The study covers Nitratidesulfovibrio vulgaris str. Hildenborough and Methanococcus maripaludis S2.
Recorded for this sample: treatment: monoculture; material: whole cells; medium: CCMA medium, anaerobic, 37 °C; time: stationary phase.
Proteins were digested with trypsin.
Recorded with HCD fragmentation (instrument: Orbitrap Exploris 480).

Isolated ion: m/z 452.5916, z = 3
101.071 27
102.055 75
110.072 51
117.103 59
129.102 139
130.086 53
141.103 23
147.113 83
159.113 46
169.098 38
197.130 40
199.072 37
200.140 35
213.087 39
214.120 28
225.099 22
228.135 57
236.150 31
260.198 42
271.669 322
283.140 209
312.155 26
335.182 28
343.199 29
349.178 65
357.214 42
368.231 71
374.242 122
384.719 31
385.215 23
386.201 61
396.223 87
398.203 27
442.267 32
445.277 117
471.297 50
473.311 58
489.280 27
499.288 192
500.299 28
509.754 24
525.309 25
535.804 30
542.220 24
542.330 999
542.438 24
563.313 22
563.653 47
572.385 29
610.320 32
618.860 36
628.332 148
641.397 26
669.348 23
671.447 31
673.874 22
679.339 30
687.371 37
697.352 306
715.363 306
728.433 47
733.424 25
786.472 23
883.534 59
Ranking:
#1 KAEGIESVPANLK (99%)
Modifications: none; Molecular formula: C59H102N16O20; Calculated monoisotopic mass: 1354.7456 Da; Mass error: +5.4 ppm; Residues the ladder does not order: K1-A2
Fragment matches: immonium E (102.055); y(1)-H2O (129.102); y(1)-NH3 (130.086); PA-CO internal (141.103); y(1) (147.113); PA internal (169.098); VP internal (197.130); b(2) (200.140); y(2) (260.198); y(5)++ (271.669); PAN internal (283.140); b(3)-NH3 (312.155); y(10)+++ (343.199); b(7)-H2O++ (349.178); y(3)-NH3 (357.214); y(3) (374.242); b(4) (386.201); PANL internal (396.223); y(4) (445.277); a(5) (471.297); b(5) (499.288); y(5)-NH3 (525.309); y(5) (542.330); b(6)-H2O (610.320); b(6) (628.332); y(6) (641.397); a(7) (687.371); b(7)-H2O (697.352); b(7) (715.363); y(7) (728.433)
Likely also present: VQLTQHSKPDVVVNIK (4+), giving b(2) (228.135); b(4) (442.267); y(4) (473.311); y(6) (671.447); y(7) (786.472)